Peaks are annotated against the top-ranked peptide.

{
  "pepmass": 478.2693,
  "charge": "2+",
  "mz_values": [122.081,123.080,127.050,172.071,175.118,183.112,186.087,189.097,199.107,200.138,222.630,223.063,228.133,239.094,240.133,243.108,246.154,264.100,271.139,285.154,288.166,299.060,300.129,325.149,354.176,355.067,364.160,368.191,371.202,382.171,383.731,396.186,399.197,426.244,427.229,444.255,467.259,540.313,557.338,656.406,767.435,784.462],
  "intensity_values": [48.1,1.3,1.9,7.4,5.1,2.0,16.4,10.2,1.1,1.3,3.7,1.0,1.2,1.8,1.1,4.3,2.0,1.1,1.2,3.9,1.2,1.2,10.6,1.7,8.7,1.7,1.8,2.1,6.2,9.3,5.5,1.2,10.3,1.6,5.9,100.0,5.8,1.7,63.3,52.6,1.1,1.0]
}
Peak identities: 175.12 = y1 +R; 246.15 = y2 +A; 444.26 = y4 +PT; 557.34 = y5 +I; 656.41 = y6 +V; 784.46 = y7 +Q; 172.07 = b3 +GGG; 300.13 = b4 +Q; 399.20 = b5 +V; 426.24 = y4-H2O; 427.23 = y4-NH3; 540.31 = y5-NH3; 767.44 = y7-NH3; 383.73 = y7-H2O 2+; 382.17 = b5-NH3; 371.20 = a5; 186.09 = int GQ; 199.11 = int PT; 200.14 = int QV-CO; 228.13 = int QV; 243.11 = int GGQ; 285.15 = int GQV
Candidate: GGGQVIPTAR
ID confidence: 99%
Competing matches: nothing close
PTMs: none; Error: -0.7 ppm; Bond coverage: 6 of 9; Organism: Arabidopsis thaliana; Residues whose order the peaks leave open: P7-T8

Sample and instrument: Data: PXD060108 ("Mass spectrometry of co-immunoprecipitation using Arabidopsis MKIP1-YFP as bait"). The origin of the sample is Arabidopsis thaliana. Experimental condition: strain: Col-0; extract: anti-YFP co-immunoprecipitate. The enzyme used for digestion was trypsin. The measurements were made on Q Exactive. Fragments with a clear isotope pattern were recalculated as singly charged ions.